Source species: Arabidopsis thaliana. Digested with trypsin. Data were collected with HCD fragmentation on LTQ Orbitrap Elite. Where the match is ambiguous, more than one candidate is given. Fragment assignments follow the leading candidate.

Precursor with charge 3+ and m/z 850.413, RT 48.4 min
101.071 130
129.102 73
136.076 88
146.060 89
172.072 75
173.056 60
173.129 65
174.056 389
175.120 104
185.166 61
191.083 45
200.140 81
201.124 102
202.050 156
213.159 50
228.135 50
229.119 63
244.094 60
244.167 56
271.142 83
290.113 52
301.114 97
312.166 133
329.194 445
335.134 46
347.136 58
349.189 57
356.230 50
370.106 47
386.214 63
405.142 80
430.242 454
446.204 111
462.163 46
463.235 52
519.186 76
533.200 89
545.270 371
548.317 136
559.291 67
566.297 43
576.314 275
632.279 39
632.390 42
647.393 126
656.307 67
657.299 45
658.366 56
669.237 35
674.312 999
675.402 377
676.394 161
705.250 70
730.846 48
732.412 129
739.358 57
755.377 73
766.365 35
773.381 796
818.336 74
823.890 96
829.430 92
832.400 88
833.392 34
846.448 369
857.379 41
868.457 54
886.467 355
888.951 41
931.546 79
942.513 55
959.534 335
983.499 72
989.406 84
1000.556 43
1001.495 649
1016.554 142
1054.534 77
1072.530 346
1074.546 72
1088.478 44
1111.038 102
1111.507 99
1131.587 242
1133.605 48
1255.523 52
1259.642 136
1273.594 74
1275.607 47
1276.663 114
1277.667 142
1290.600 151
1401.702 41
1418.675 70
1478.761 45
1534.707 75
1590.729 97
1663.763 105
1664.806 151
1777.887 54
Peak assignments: 175.120 y1+ +R | 329.194 y3+ +PG | 430.242 y4+ +T | 545.270 y5+ +D | 674.312 y6+ +E | 773.381 y7+ +V | 886.467 y8+ +L | 1001.495 y9+ +D | 1072.530 y10+ +A | 1290.600 y11+ +W[Dioxidation] | 1418.675 y12+ +Q | 1590.729 y14+ +GD | 349.189 b3+ +KGY | 463.235 b4+ +N | 576.314 b5+ +I | 732.412 b7+ +VG | 846.448 b8+ +N | 959.534 b9+ +I | 1016.554 b10+ +G | 1131.587 b11+ +D | 566.297 b11++ | 1259.642 b12+ +Q | 739.358 b13++ +W[Dioxidation] | 1663.763 b15+ +AD | 832.400 b15++ | 1111.038 b20++ | 312.166 y3-NH3+ | 656.307 y6-H2O+ | 755.377 y7-H2O+ | 868.457 y8-H2O+ | 1054.534 y10-H2O+ | 446.204 b4-NH3+ | 559.291 b5-NH3+ | 658.366 b6-NH3+ | 829.430 b8-NH3+ | 942.513 b9-NH3+ | 730.846 b13-NH3++ | 766.365 b14-NH3++ | 823.890 b15-NH3++ | 548.317 a5+ | 172.072 int. GN | 173.056 int. GD | 185.166 int. IV-CO | 200.140 int. NI-CO | 201.124 int. DL-CO | 213.159 int. IV | 228.135 int. NI | 229.119 int. DL | 244.094 int. DQ | 271.142 int. VGN | 290.113 int. W[Dioxidation]A | 301.114 int. GDQ | 335.134 int. GYN | 347.136 int. QW[Dioxidation] | 405.142 int. W[Dioxidation]AD | 462.163 int. DQW[Dioxidation] | 519.186 int. GDQW[Dioxidation] | 533.200 int. DQW[Dioxidation]A | 101.071 imm(Q) | 136.076 imm(Y)
Best hit: KGYNIVGNIGDQW[Dioxidation]ADLVEDTPGR
Estimated probability: 0.90
Chemical formula: C110H169N31O39; Theoretical neutral mass: 2548.2194 Da